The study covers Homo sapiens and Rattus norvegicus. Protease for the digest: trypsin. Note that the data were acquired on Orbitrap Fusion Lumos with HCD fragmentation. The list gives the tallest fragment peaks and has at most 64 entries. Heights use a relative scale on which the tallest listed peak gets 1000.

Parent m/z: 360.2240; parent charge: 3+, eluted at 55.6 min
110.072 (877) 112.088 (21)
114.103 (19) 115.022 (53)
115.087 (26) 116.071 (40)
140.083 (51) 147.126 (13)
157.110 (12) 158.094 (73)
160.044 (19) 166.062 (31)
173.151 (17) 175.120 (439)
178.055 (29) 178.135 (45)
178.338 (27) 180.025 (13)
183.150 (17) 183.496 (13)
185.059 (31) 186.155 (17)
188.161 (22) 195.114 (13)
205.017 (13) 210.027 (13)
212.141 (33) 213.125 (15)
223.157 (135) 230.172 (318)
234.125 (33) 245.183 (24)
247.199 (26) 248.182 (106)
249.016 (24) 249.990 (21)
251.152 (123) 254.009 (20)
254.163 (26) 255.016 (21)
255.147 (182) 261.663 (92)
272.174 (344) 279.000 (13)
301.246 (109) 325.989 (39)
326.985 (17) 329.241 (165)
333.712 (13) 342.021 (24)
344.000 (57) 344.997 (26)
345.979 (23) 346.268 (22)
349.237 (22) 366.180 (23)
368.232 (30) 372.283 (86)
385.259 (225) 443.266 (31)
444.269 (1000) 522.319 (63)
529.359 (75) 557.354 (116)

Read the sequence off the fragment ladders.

Precursor record: m/z 360.2240 | charge 3+ | neutral mass 1077.650 Da.

Series: y; read from: C-terminus; start: water plus a proton (19.018):
y1 175.120: +156.102 = R
y2 272.174: +97.054 = P
y3 385.259: +113.085 = L/I
y4 522.319: +137.060 = H
Gap from the last y ion to MH+: 556.34 = a stretch of undetermined residues

In the b series, reading runs from the N-terminus and begins at a proton (1.007):
b1 329.241: +328.234 = V with the terminal +229.16
b2 444.269: +115.028 = D
b3 557.354: +113.085 = L/I

The peptide assignment is (tmt)-VDLHLPR, for which the calculated mass is 1077.650 Da. Telling L from I takes more than these masses.

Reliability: 99%
Ion assignments: b2 444.269, imm(H) 110.072, y1 175.120, y2 272.174, intact tag 230.172, y3 385.259, y2-NH3 255.147, b1 329.241, int. LH-CO 223.157, int. LH 251.152, b3 557.354, a1 301.246, y4(2+) 261.663, a3 529.359, y1-NH3 158.094, y4 522.319, y3-NH3 368.232, y2-H2O 254.163, int. DLH 366.180, imm(R-NH3) 112.088, y1-H2O 157.110